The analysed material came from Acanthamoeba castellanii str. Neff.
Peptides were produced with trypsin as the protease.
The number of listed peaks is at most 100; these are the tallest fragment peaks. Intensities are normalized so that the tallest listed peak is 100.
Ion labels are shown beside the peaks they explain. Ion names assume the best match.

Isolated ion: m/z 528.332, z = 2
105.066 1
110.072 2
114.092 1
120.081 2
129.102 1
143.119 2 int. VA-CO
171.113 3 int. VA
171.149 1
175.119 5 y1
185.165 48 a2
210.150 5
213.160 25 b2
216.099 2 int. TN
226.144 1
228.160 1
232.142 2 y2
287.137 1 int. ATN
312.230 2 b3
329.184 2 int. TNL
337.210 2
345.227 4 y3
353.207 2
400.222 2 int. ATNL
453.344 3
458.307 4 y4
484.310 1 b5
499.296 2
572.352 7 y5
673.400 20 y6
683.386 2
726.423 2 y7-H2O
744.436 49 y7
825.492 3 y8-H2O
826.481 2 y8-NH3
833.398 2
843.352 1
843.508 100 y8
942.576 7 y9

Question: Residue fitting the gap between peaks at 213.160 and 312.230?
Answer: That is a gap of 99.070, so it matches valine (V) (residue mass 99.068).

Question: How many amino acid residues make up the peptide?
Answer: The peptide is 10 residues long.

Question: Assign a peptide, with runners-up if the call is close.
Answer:
* IVVATNLLGR (prob. 99%)

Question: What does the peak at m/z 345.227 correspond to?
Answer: The peak at m/z 345.227 is y3: the last 3 residues (LGR), charge 1+.